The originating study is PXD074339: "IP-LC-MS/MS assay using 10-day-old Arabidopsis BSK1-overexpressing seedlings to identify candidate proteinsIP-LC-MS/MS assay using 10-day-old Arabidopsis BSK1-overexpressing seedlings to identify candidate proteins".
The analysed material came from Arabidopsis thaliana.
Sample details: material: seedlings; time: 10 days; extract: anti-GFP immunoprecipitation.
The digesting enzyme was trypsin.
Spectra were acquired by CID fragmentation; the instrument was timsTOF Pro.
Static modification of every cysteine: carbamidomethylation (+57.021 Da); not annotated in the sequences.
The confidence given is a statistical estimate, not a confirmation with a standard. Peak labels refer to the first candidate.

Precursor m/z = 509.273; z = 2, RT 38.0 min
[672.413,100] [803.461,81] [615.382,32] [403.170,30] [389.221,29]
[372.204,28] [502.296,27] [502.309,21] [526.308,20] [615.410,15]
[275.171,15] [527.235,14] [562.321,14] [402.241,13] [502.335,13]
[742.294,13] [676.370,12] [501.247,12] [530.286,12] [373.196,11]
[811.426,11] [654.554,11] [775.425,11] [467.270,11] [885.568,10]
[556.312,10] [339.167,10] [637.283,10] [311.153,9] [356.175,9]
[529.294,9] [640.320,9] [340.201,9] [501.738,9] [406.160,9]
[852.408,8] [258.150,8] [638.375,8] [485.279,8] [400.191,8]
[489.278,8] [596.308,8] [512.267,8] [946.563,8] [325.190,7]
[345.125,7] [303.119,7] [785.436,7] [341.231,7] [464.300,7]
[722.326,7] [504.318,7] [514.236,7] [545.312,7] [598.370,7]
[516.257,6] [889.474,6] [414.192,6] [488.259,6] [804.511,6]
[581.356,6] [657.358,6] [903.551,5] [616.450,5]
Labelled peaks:
275.171: y2 +QK
389.221: y3 +N
502.296: y4 +L
615.382: y5 +I
672.413: y6 +G
803.461: y7 +M
403.170: b4
516.257: b5 +I
258.150: y2-NH3
485.279: y4-NH3
598.370: y5-NH3
488.259: a5
Peptide: DVMGILNQK 99%
Theoretical neutral mass: 1016.5325 Da; Share of listed intensity explained: 41%; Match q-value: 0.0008; Observed mass: 1016.531 Da